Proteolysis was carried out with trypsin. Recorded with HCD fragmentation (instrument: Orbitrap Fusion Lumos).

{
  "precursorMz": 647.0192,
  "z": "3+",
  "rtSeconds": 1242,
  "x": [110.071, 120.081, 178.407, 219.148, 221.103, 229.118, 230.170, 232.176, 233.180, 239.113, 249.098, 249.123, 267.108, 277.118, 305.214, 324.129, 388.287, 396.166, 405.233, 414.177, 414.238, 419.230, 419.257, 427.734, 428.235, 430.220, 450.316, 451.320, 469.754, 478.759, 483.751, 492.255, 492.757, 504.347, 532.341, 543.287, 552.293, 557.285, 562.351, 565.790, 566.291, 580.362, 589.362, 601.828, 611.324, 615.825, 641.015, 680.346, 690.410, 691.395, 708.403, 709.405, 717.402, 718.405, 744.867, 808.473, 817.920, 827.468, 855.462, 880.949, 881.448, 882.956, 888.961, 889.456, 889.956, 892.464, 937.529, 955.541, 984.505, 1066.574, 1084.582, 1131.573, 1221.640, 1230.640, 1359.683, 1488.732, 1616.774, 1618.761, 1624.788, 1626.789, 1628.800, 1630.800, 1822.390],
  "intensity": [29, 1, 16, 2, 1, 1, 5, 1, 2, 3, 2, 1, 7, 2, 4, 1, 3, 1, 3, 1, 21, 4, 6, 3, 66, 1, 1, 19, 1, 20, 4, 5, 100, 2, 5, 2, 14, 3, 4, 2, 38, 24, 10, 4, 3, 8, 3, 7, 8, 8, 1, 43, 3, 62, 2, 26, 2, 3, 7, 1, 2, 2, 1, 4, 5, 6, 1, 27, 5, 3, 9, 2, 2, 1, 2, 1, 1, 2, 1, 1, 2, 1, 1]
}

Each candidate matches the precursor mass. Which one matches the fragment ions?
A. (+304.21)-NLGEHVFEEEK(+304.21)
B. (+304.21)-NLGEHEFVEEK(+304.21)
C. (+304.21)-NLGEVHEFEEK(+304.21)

B.

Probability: 0.99
Interpreted peaks: 451.320 [y1]; 580.362 [y2]; 709.405 [y3]; 808.473 [y4]; 955.541 [y5]; 1084.582 [y6]; 1221.640 [y7]; 611.324 [y7 2+]; 419.257 [b1]; 532.341 [b2]; 589.362 [b3]; 718.405 [b4]; 855.462 [b5]; 428.235 [b5 2+]; 984.505 [b6]; 492.757 [b6 2+]; 1131.573 [b7]; 566.291 [b7 2+]; 1230.640 [b8]; 615.825 [b8 2+]; 1359.683 [b9]; 680.346 [b9 2+]; 1488.732 [b10]; 744.867 [b10 2+]; 562.351 [y2-H2O]; 691.395 [y3-H2O]; 937.529 [y5-H2O]; 1066.574 [y6-H2O]; 419.230 [b5-H2O 2+]; 483.751 [b6-H2O 2+]; 557.285 [b7-H2O 2+]; 504.347 [a2]; 690.410 [a4]; 827.468 [a5]; 641.015 [p-H2O 3+]; 229.118 [int VE]; 239.113 [int EH-CO]; 249.098 [int EH-H2O]; 249.123 [int EF-CO]; 267.108 [int EH]; 277.118 [int EF]; 324.129 [int GEH]; 396.166 [int HEF-H2O]; 414.177 [int HEF]; 110.071 [immonium H]; 120.081 [immonium F]; 305.214 [intact tag]